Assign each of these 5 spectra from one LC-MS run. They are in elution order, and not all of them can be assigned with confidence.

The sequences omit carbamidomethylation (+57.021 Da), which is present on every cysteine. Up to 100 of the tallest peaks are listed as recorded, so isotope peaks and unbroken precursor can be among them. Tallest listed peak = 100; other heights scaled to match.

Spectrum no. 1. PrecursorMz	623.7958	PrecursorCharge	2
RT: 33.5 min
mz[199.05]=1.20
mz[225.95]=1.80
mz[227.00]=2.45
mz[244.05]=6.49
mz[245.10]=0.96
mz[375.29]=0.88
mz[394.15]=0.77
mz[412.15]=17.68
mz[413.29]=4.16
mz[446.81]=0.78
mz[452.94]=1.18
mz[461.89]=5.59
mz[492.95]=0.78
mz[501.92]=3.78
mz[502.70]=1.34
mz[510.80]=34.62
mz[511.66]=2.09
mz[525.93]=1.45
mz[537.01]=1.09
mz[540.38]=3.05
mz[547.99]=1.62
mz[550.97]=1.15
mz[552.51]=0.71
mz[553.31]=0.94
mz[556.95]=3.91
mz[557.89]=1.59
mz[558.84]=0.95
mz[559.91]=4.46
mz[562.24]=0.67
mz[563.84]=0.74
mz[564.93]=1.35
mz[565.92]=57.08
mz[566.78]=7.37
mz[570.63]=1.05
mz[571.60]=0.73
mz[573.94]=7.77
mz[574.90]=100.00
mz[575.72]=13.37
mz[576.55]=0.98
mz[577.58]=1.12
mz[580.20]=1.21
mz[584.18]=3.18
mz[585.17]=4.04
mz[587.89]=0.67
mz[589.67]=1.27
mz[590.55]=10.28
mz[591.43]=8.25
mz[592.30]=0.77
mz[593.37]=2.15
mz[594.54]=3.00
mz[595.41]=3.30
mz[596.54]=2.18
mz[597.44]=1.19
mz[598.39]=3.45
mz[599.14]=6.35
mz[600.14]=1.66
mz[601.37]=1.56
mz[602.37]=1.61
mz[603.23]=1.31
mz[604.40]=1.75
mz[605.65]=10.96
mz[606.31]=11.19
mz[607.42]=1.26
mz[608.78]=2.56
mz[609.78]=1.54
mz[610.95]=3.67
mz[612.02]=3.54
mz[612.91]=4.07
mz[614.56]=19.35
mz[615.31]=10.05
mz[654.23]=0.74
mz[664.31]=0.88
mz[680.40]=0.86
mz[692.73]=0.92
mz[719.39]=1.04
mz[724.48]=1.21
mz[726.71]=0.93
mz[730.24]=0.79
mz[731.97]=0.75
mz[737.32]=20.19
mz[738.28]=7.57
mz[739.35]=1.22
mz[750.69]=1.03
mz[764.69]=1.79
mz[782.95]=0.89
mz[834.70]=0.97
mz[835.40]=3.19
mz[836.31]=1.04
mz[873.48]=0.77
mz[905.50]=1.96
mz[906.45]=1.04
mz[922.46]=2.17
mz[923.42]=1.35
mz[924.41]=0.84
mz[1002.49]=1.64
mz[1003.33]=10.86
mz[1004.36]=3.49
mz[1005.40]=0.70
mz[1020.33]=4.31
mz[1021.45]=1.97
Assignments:
y2+	244.05
y4+	412.15
y5+	593.37
y9+	1020.33
y9++	510.80
b7+	835.40
b9+	1003.33
y9-H3PO4+	922.46
b7-H3PO4+	737.32
precursor-H3PO4++	574.90
precursor-H2O++	614.56
b7+ iso1	836.31
y9-H3PO4+ iso1	923.42
b9+ iso1	1004.36
y9+ iso1	1021.45
Candidate sequences:
1. PEPSRST(ph)PAPK: medium, 75%
2. PEPS(ph)RSTPAPK: very low, 10%
3. PEPSRS(ph)TPAPK: very low, 10%
The site of the modification is ambiguous.
From protein: H2B.U histone 2 (H2bu2, Q9D2U9) | Protein positions: 2-12

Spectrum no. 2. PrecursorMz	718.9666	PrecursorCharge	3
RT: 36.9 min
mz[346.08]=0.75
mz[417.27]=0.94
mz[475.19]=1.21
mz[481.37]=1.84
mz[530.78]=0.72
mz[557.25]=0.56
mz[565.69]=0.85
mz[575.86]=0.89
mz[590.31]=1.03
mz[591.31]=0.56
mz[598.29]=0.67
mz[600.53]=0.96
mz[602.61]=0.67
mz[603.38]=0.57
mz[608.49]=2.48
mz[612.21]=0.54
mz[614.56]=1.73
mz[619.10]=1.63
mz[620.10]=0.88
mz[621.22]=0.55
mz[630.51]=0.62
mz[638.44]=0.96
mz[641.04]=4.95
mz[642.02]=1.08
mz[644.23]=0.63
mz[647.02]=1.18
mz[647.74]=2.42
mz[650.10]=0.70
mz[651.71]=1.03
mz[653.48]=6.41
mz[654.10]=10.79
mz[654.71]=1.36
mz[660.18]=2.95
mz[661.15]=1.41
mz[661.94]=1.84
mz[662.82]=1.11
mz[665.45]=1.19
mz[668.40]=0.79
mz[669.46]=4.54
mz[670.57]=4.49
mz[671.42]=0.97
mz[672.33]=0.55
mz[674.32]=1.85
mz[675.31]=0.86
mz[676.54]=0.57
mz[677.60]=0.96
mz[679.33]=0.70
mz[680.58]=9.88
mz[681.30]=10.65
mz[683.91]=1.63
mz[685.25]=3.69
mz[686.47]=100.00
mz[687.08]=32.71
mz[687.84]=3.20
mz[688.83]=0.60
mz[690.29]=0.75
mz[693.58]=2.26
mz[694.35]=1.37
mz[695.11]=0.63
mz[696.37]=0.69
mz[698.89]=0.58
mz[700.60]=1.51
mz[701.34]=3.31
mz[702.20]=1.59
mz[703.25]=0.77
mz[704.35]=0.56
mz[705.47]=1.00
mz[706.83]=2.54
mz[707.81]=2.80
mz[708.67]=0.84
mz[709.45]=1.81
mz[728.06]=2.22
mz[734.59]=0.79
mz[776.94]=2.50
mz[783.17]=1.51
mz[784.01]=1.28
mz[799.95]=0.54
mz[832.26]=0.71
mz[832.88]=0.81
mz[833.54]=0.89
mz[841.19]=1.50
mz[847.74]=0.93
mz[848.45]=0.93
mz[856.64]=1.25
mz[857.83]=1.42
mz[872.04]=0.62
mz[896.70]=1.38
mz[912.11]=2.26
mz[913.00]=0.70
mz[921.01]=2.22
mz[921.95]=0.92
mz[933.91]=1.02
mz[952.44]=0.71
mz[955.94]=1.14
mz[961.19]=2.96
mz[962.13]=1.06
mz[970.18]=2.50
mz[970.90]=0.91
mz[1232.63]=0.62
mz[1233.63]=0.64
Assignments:
y12++	693.58
y13++	776.94
y16++	970.18
y13-H3PO4++	728.06
y16-H3PO4++	921.01
precursor-H3PO4+++	686.47
Candidate sequences:
1. SEEEQS(ph)SAS(ph)VKKDETNVK: very low, 35%
2. SEEEQSS(ph)AS(ph)VKKDETNVK: very low, 20%
3. SEEEQS(ph)S(ph)ASVKKDETNVK: very low, 20%
4. SEEEQS(ph)SASVKKDET(ph)NVK: very low, 5%
5. other: very low, 20%
The site of the modification is ambiguous.
From protein: Heterogeneous nuclear ribonucleoproteins C1/C2 (Hnrnpc, Q9Z204) | Protein positions: 241-258

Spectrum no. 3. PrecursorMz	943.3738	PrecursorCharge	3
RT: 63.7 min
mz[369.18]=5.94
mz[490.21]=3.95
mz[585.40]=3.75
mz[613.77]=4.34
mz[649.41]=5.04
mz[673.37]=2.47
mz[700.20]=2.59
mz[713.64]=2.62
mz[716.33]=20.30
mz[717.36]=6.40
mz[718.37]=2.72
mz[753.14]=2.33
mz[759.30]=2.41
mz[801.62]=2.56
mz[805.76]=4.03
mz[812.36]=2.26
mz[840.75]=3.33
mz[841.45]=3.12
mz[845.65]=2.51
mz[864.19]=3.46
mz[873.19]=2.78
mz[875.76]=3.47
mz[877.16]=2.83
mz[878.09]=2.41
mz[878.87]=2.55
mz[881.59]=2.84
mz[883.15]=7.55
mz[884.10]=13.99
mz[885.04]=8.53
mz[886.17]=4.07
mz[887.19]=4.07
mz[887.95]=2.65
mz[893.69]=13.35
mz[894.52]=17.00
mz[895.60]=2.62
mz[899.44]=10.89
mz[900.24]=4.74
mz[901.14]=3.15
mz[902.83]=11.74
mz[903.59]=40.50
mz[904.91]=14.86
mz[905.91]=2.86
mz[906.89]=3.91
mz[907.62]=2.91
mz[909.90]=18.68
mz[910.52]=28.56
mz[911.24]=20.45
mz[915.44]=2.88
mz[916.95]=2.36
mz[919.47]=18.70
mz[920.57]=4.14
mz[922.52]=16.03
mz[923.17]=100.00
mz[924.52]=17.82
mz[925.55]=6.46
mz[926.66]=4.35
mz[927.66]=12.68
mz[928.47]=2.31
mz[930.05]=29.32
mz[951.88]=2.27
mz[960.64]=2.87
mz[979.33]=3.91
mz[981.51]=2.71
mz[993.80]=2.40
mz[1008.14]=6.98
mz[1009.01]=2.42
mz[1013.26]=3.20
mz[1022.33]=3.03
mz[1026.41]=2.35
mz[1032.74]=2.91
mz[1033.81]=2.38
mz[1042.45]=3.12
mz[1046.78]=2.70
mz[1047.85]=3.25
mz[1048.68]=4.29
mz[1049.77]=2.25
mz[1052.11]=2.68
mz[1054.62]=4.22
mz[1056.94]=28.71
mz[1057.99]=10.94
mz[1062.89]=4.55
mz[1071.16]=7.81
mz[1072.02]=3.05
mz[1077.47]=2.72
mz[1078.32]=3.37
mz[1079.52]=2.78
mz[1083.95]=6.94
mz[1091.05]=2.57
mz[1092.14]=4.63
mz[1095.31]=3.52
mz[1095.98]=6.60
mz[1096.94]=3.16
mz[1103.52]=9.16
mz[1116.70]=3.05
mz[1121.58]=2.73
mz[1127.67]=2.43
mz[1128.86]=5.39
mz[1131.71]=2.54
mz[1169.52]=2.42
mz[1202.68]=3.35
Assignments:
y4+	490.21
y6+	716.33
y17++	924.52
b18-H3PO4++	894.52
Candidate sequences:
1. DGEQS(ph)PSEAS(ph)PSAQAGPENIPEPMSR: medium, 80%
2. DGEQS(ph)PSEASPS(ph)AQAGPENIPEPMSR: very low, 5%
The site of the modification is ambiguous.
From protein: Trafficking protein particle complex subunit 12 (Trappc12, Q8K2L8) | Protein positions: 6-31

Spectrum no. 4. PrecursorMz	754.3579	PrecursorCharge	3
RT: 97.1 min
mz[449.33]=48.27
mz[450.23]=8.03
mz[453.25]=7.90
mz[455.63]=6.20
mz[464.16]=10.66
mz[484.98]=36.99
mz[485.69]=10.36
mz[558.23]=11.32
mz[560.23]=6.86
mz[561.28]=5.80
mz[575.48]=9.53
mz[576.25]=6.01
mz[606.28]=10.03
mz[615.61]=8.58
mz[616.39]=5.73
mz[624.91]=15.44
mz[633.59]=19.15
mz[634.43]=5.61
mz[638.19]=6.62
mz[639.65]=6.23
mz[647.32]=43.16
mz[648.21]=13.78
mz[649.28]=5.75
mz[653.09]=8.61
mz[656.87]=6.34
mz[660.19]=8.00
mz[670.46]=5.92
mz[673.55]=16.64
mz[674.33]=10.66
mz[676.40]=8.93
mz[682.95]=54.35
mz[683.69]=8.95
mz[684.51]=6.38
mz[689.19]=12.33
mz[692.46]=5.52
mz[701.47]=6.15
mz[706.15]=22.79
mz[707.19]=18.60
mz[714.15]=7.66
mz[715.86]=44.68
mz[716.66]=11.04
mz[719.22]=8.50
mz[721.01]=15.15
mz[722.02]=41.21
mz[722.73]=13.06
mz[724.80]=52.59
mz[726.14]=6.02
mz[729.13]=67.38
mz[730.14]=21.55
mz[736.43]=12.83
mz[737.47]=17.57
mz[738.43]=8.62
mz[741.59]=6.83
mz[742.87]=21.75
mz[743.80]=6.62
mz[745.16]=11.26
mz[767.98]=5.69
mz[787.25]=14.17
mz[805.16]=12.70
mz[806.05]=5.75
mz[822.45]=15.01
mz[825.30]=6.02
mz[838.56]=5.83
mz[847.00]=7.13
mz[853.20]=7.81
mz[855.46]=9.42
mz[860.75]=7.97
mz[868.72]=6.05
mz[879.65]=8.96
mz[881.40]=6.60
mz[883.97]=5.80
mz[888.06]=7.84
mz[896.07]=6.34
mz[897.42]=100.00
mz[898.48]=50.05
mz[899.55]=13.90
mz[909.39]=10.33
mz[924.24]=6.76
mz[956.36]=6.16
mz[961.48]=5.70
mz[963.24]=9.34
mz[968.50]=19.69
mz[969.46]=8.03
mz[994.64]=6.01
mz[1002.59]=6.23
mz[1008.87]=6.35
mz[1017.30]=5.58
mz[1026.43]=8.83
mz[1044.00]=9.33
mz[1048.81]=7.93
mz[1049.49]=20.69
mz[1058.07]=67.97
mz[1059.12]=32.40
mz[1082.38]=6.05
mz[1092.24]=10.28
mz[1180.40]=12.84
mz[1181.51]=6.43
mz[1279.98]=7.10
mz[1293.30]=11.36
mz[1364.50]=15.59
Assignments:
y5+	558.23
y8+	897.42
y8++	449.33
y9+	968.50
y9++	484.98
y13++	729.13
y16++	888.06
y17++	961.48
b7+	805.16
b9+	1017.30
b10+	1180.40
b11+	1293.30
b12+	1364.50
b12++	682.95
b16++	909.39
b19++	1058.07
b6-H3PO4+	606.28
b10-H3PO4+	1082.38
b11++ or b5+	647.32
precursor-H3PO4+++	722.02
b7+ iso1	806.05
y8+ iso1	898.48
y9+ iso1	969.46
b10+ iso1	1181.51
Candidate sequences:
1. AS(ph)TFCGTPDYIAPEILQGLK: low, 55%
2. AST(ph)FCGTPDYIAPEILQGLK: very low, 25%
3. ASTFCGT(ph)PDYIAPEILQGLK: very low, 15%
The site of the modification is ambiguous.
From protein: Protein kinase C delta type (Prkcd, P28867) | Protein positions: 503-522

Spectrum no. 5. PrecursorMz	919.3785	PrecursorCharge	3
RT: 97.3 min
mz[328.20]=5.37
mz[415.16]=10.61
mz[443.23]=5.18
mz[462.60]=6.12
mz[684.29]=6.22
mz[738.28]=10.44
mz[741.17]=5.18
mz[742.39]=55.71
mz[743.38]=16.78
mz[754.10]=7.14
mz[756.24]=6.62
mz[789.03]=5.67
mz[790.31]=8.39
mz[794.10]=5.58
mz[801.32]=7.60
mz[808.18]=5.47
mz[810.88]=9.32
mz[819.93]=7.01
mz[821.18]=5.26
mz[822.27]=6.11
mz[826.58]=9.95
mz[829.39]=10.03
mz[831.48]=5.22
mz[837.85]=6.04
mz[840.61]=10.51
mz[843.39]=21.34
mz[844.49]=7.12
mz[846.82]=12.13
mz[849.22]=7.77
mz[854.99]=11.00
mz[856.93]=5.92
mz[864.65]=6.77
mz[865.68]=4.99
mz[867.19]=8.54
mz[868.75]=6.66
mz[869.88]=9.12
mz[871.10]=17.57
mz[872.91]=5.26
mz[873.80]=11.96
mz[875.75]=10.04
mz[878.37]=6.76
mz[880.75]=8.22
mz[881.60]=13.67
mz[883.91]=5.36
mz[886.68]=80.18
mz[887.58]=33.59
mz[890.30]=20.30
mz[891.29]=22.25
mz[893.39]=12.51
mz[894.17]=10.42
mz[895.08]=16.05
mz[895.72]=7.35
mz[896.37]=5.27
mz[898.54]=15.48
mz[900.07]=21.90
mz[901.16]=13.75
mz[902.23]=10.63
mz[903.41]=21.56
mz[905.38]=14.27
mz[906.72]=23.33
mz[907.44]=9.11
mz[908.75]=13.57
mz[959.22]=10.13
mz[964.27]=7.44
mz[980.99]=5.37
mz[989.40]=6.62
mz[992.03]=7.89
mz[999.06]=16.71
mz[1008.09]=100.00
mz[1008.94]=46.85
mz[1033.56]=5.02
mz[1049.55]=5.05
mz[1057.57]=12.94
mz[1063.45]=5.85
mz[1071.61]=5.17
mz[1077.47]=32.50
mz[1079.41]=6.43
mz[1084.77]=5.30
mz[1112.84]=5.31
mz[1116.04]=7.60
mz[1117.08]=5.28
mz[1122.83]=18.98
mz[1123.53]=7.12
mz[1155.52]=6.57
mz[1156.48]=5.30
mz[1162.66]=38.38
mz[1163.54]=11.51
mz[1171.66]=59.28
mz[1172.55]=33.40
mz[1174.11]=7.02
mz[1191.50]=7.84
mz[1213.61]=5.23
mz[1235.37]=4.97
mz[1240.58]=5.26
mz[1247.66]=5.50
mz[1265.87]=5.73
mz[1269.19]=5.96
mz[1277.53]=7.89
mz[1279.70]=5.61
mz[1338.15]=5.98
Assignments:
y6+	756.24
y7+	843.39
y9+	1077.47
y13++	794.10
y17++	1008.09
y18++	1057.57
y20++	1171.66
b3+	415.16
b6+	742.39
b7+	829.39
b14++	840.61
y6-H2O+	738.28
y15-H3PO4++	867.19
y17-H3PO4++	959.22
y17-H2O++	999.06
y20-H2O++	1162.66
b16-H3PO4++	908.75
a8+	898.54
y19++ or y20-H3PO4++	1122.83
precursor-H3PO4+++	886.68
y7+ iso1	844.49
Candidate sequences:
1. DLWPMVSPEDTQS(ph)LSFSEES(ph)PSK: very low, 35%
2. DLWPMVS(ph)PEDTQSLSFSEES(ph)PSK: very low, 30%
3. DLWPMVSPEDT(ph)QSLSFSEES(ph)PSK: very low, 15%
4. other: very low, 20%
The site of the modification is ambiguous.
From protein: Microtubule-associated protein 1A (Map1a, Q9QYR6) | Protein positions: 1171-1193

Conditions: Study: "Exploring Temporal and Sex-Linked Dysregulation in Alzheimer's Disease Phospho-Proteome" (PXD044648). Origin (species): Mus musculus. Sample details: material: hippocampus; time: 9 months of age; extract: TiO2-enriched phosphopeptides. Digest: trypsin. Tandem mass spectra were obtained on LTQ Orbitrap Elite by means of CID fragmentation. MS2 resolution: low (0.5 m/z tolerance).